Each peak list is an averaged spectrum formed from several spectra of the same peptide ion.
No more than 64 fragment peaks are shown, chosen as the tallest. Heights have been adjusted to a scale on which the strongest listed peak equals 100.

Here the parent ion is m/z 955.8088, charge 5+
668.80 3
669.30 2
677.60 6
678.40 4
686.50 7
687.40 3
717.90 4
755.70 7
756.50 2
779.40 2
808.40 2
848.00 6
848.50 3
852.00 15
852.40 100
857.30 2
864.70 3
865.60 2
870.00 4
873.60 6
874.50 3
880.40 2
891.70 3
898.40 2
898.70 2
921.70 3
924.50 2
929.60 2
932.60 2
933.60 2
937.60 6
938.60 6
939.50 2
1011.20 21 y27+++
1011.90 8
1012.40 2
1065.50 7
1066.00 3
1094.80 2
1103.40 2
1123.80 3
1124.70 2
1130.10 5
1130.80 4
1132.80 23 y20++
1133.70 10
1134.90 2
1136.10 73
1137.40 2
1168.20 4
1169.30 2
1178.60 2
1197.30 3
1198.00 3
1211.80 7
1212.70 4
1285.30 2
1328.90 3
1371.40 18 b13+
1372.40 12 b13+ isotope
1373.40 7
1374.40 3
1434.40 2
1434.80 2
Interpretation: DGPMC(cam)MHDNQGGAPNYYPNSFSAPEQQGSALEHHSQC(cam)SADVKR (0.90)
Mods: carbamidomethylation on C5 and carbamidomethylation on C37
Molecular formula: C197H292N62O70S4
Theoretical neutral mass: 4774.0078 Da
From protein: Catalase (Cat, P04762)
Position in protein: 389-431
Organism: Rattus norvegicus
Stretches of unproven order: D1-A13, P14-Y16, Y17-A23, P24-R43

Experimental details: The sample was prepared from Rattus norvegicus. Ions fragmented via CID. The fragment scans are low resolution (about ±0.5 m/z).